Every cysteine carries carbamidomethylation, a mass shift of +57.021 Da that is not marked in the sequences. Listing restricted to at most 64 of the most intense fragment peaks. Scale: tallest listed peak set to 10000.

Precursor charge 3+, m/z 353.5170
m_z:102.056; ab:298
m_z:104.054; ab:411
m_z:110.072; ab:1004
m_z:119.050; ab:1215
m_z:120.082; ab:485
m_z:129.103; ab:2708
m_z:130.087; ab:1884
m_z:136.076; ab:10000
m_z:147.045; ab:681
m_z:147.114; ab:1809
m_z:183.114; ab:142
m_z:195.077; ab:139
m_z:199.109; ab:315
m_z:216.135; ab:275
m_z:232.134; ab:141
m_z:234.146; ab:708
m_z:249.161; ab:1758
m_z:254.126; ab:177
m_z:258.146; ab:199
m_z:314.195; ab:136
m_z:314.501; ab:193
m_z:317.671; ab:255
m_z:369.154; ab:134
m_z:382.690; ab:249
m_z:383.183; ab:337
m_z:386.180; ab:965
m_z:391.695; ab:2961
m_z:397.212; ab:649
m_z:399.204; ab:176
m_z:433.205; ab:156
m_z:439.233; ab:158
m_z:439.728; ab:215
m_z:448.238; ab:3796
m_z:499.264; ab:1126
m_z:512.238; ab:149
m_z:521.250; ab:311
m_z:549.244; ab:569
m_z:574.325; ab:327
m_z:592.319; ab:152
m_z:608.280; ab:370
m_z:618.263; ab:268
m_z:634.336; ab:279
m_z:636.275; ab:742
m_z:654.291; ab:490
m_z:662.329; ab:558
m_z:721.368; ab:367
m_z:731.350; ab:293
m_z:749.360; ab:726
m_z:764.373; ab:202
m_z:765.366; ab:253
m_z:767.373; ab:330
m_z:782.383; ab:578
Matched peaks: 129.103 [y1-H2O], 130.087 [y1-NH3], 136.076 [Y immonium], 147.114 [y1], 199.109 [y3++], 216.135 [y2-H2O], 234.146 [y2], 249.161 [a2], 382.690 [y6-H2O++], 383.183 [y6-NH3++], 386.180 [NRD internal], 391.695 [y6++], 397.212 [y3], 439.233 [y7-H2O++], 439.728 [y7-NH3++], 448.238 [y7++], 499.264 [INRD internal], 512.238 [y4], 549.244 [NRDY internal], 634.336 [a5], 662.329 [b5], 764.373 [y6-H2O], 782.383 [y6]
Peptide call: YINRDYSK (confidence 99%)
Modified residues: none
Theoretical neutral mass: 1057.5193 Da
Explained intensity: 75%
Bonds covered: 6 of 7
Protein match: Procollagen-lysine,2-oxoglutarate 5-dioxygenase 2 (PLOD2, O00469)
Taxon: Homo sapiens
Observed mass: 1057.529 Da
Residues whose order the peaks leave open: N3-R4

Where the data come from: Species of origin: Homo sapiens. Sample conditions: method: Q Exactive, LC-MS/MS. Peptides were produced with trypsin as the protease. Fragmentation used: HCD.